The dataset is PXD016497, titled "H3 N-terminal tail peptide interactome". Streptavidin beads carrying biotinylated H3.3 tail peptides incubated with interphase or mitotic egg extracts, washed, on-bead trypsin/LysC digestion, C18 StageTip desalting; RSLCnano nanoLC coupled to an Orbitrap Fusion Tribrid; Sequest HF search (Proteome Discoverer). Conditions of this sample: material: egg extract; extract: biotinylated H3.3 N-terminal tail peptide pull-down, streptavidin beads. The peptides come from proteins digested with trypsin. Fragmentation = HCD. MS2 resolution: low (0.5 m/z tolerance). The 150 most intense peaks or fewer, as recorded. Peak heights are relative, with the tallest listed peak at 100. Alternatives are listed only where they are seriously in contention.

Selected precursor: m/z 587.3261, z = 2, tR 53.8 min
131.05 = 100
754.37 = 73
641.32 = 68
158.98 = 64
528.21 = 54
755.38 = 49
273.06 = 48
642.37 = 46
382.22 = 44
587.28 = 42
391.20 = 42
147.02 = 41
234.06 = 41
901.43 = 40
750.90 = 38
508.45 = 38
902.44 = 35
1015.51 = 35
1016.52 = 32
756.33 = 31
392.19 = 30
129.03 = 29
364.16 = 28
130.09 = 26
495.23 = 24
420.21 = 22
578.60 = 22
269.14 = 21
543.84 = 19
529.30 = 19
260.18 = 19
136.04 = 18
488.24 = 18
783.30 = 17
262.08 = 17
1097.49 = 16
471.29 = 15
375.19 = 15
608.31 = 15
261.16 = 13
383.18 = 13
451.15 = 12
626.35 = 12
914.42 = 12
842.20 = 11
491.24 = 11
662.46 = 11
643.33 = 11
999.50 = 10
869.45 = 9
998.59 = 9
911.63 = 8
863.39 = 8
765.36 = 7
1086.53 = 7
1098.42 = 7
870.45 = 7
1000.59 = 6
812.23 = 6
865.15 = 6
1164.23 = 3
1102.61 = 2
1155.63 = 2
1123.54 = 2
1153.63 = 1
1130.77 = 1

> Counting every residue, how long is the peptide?
Its length is 10 residues.

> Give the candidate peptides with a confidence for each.
SANFLLHMLK (confidence 0.99)

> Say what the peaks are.
y1 147.02
y2 260.18
y3 391.20
y4 528.21
y5 641.32
y6 754.37
y7 901.43
y7^2+ 451.15
y8 1015.51
y8^2+ 508.45
y9 1086.53
y9^2+ 543.84
b2 158.98
b3 273.06
b4 420.21
b7 783.30
b8 914.42
y1-H2O 129.03
b7-H2O 765.36
a2 131.05
a9 999.50
y4 M+1 529.30